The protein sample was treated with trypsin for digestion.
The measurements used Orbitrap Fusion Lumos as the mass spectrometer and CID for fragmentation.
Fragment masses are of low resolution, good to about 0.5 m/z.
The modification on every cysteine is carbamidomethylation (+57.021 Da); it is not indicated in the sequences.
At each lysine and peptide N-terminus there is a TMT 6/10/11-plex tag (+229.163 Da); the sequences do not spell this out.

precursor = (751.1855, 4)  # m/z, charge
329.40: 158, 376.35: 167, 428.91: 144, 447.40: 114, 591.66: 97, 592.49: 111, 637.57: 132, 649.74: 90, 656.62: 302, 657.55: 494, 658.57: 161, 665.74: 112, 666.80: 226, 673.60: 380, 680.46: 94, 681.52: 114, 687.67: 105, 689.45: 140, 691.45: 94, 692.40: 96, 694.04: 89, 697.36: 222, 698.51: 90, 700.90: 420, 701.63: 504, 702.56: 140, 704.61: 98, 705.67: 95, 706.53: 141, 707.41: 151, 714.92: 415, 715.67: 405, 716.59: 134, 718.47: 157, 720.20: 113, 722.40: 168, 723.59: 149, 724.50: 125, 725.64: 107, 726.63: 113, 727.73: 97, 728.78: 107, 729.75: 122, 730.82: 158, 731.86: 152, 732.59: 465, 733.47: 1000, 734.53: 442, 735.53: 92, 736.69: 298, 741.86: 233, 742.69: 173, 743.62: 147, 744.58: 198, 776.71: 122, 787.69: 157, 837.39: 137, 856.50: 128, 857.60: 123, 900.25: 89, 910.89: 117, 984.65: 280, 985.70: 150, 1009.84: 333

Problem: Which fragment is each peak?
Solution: 329.40 = b1 or y4++; 376.35 = y1; 447.40 = y2; 657.55 = y4; 658.57 = y4 isotope; 673.60 = y10++; 714.92 = b11++; 744.58 = y5; 787.69 = y12++; 857.60 = y6; 910.89 = y14++ or b14++; 984.65 = b7; 985.70 = b7 isotope; 1009.84 = y16++

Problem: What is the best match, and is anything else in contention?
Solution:
* VEATLIQPTFVIDYPVEISPLAK (secure, 99%)

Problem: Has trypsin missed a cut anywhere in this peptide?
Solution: None were missed.

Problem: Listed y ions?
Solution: y1, y2, y4, y5, y6, y10, y12 and y16.

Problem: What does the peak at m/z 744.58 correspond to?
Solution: Peak m/z 744.58 -> y5: the last 5 residues (SPLAK), charge 1+.